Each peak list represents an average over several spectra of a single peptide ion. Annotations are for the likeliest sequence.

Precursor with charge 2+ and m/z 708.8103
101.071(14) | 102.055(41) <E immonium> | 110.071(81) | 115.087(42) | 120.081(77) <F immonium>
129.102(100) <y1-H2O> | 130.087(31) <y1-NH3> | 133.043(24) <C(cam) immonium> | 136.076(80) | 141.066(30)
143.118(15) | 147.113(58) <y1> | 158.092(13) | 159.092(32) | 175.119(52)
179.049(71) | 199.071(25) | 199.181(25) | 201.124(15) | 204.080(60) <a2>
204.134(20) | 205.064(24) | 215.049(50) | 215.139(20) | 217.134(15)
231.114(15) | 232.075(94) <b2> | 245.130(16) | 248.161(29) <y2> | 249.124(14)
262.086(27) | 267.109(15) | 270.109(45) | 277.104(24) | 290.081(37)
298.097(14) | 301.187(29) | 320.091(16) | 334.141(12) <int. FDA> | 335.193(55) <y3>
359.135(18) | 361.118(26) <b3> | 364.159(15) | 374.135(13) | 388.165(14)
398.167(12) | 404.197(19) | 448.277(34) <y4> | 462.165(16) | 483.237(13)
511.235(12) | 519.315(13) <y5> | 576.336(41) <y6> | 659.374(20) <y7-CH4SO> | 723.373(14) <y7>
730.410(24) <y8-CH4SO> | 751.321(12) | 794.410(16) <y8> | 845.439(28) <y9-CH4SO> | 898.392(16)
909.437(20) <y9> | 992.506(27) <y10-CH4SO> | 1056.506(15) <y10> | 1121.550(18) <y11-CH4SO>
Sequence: AC(cam)EFDAM(ox)GALSTK
How sure: 99%
Modifications: carbamidomethylation on C2 and oxidation on M7
Elemental formula: C58H93N15O22S2
Calculated monoisotopic mass: 1415.6061 Da
Matched intensity: 46%
Source protein: 3-oxoacyl-[acyl-carrier-protein] synthase 1 (fabB, P0A953)
Protein positions: 198-210
Taxon: Escherichia coli
Order taken from the database: A1-C2

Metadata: Taxon: Escherichia coli. Peptides were fragmented with HCD.